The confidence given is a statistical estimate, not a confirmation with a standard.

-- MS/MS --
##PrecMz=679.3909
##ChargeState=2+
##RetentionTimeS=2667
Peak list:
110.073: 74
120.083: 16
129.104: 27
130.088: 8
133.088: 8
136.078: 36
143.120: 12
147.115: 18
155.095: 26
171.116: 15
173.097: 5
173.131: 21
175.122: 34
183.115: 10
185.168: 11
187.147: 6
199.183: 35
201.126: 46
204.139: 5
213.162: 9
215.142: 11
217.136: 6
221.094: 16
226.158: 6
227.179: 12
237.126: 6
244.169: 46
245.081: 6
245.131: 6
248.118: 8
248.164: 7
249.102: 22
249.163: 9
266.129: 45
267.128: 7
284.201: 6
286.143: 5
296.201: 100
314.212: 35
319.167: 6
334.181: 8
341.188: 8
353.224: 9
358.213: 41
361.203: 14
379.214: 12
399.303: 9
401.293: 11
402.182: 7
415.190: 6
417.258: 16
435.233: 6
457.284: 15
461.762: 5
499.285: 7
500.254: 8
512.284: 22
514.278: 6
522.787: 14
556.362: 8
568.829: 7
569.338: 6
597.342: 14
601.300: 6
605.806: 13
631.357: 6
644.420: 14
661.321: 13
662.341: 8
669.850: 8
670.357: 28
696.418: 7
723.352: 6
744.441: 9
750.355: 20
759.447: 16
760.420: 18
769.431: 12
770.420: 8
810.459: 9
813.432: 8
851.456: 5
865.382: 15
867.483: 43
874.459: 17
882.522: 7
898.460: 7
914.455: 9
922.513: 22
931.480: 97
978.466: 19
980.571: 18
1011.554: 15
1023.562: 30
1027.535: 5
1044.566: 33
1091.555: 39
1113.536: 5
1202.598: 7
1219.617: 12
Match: LSIIGNGM(+15.99)VVNPK
Confidence: 99%
Theoretical neutral mass: 1356.7435 Da; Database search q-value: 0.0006; Source protein: Adenylosuccinate synthetase (purA, A0A1D2LGJ9); Residues: 65-77; Order not fixed by the main ion series: L1-S2, G7-V9
Peak labels: {"b3-H2O": 296.201, "y9": 931.480, "b2": 201.126, "y2": 244.169, "y9-CH4SO": 867.483, "y3": 358.213, "b3": 314.212, "y10": 1044.566, "y1-H2O": 129.104, "a2": 173.131, "y10-CH4SO": 980.571, "y7": 760.420, "y1": 147.115, "y8": 874.459, "y4": 457.284, "y10^2+": 522.787, "b2-H2O": 183.115, "y9-NH3": 914.455, "y8-CH4SO": 810.459, "y3-NH3": 341.188, "y1-NH3": 130.088, "y7-CH4SO": 696.418, "y2-H2O": 226.158, "y10-NH3^2+": 514.278, "internal IIG": 284.201, "y10-NH3": 1027.535}

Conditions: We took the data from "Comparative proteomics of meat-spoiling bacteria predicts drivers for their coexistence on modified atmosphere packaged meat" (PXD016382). Experimental condition: material: bacterial cells; medium: meat simulation medium; time: exponential growth phase. The proteins had been digested by trypsin. For these measurements the instrument was Q Exactive HF-X and fragmentation was done by HCD.